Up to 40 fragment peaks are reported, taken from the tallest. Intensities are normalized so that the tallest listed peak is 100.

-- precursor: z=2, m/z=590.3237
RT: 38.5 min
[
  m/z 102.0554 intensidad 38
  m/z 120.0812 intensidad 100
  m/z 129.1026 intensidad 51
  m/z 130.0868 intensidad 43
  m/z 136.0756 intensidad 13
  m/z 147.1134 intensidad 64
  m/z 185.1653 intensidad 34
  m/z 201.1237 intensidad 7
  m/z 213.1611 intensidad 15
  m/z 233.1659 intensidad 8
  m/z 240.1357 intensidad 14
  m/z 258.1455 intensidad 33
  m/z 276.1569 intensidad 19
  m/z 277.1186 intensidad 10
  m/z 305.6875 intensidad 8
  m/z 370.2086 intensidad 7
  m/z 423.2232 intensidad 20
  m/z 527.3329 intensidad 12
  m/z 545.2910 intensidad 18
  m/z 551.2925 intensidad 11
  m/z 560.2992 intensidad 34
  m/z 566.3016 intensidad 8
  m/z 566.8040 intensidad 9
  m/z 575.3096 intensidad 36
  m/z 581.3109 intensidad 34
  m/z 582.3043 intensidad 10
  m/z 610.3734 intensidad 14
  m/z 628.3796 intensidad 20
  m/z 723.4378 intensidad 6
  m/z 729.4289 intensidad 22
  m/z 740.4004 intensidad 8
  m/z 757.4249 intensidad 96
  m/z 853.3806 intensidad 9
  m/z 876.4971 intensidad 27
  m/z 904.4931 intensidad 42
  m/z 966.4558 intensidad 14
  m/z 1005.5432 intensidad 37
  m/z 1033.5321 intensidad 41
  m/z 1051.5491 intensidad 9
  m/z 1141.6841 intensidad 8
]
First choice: RGISLTEFEK [almost certain, 99%]
Formula: C52H86N14O17
Monoisotopic mass: 1178.6295 Da
Precursor error: +2.8 ppm
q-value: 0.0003
From protein: Uncharacterized protein YDL157C, mitochondrial (YDL157C, Q12082)
Position in protein: 57-66
Precursor neutral mass: 1178.633 Da
Stretches of unproven order: R1-L5
Labelled peaks:
102.0554  E immonium
120.0812  F immonium
129.1026  y1-18
130.0868  y1-17
147.1134  y1
201.1237  int(IS)
258.1455  y2-18
276.1569  y2
277.1186  int(EF)
305.6875  b6-18(2+)
370.2086  b7-18(2+)
423.2232  y3
527.3329  b5
610.3734  b6-18
628.3796  b6
729.4289  a7
740.4004  b7-17
757.4249  b7
876.4971  a8
904.4931  b8
1005.5432  a9
1033.5321  b9

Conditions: Sample origin: Saccharomyces cerevisiae. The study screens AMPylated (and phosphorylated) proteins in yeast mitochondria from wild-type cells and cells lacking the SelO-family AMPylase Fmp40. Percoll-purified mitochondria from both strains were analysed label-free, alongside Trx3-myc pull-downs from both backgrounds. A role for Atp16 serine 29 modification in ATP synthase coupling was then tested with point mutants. Sample conditions: material: mitochondria; genotype: fmp40 deletion; method: Orbitrap Exploris 480, DDA positive mode. Cleaved with trypsin. Fragmentation = HCD.